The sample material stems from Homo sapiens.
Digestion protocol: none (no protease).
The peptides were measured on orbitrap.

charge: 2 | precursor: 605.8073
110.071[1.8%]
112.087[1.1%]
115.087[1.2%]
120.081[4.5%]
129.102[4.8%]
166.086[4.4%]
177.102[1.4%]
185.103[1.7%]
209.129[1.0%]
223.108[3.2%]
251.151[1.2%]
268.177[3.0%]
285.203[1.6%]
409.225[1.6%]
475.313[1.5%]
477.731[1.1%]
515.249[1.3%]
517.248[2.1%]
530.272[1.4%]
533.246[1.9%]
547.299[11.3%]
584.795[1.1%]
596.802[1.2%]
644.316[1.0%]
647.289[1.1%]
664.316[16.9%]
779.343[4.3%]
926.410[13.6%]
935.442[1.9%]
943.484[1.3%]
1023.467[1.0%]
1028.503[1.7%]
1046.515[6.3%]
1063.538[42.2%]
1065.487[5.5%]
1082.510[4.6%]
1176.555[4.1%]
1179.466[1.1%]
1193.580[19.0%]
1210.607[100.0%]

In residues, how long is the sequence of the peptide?
Residue count: 11.

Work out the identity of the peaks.
y1 166.086, y2 223.108, y7 664.316, y8 779.343, y9 926.410, y10 1082.510, b2 285.203, b4 547.299, b6²⁺ 409.225, y6-NH3 533.246, y7-NH3 647.289, y10-NH3 1065.487, b2-NH3 268.177, b4-NH3 530.272, b5-NH3 644.316, b10-NH3 1028.503, precursor-H2O²⁺ 596.802, precursor 1210.607, immonium R-NH3 112.087, immonium F 120.081

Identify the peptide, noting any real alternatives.
KRFDNRGGGGF (99%)

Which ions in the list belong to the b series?
b2, b4 and b6.

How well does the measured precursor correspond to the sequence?
We calculate m/z 605.8074, so the error is -0.2 ppm.

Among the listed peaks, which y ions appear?
y1, y2, y7, y8, y9 and y10.

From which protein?
Heterogeneous nuclear ribonucleoprotein U-like protein 1 (HNRNPUL1, Q9BUJ2), residues 607 to 617.